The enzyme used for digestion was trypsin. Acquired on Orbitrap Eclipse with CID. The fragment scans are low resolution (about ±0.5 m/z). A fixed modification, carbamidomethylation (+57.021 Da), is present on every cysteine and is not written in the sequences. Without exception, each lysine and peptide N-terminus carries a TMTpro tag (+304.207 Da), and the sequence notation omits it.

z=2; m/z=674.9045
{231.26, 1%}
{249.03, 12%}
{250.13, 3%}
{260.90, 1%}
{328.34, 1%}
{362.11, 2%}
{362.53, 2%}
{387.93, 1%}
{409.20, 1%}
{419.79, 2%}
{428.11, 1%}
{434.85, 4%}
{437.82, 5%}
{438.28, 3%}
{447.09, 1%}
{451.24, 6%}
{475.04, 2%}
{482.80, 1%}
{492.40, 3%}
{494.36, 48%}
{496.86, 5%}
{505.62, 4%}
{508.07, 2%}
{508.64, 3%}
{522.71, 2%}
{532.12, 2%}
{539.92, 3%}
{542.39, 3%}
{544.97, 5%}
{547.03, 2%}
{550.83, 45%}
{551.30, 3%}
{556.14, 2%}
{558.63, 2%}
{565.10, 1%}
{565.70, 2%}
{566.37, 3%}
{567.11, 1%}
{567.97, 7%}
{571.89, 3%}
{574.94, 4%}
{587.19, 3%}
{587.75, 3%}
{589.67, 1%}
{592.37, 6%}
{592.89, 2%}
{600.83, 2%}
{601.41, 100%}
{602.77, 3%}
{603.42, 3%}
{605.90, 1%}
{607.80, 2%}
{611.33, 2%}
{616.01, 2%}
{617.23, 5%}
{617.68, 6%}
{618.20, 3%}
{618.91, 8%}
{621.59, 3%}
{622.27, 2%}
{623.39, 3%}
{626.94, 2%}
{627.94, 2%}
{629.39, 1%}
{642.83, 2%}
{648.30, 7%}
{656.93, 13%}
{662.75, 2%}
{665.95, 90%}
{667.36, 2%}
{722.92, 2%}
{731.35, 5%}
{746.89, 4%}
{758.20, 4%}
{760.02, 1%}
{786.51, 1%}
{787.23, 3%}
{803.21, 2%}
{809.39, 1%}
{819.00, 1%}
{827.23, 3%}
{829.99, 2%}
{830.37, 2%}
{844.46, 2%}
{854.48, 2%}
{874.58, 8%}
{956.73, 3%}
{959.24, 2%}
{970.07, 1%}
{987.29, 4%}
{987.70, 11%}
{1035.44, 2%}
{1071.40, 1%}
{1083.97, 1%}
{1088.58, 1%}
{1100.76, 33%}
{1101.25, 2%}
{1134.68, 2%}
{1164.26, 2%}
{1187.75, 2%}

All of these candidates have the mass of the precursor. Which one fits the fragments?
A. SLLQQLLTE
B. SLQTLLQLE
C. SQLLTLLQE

Final answer: A, SLLQQLLTE. Matched fragment ions of the b and y series: 12 for A, 4 for B and 3 for C.

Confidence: 0.99
Assigned peaks: y2 (249.03), y3 (362.11), y5 (603.42), y6 (731.35), y7 (844.46), b5 (874.58), b6 (987.70), b7 (1100.76), precursor-H2O 2+ (665.95)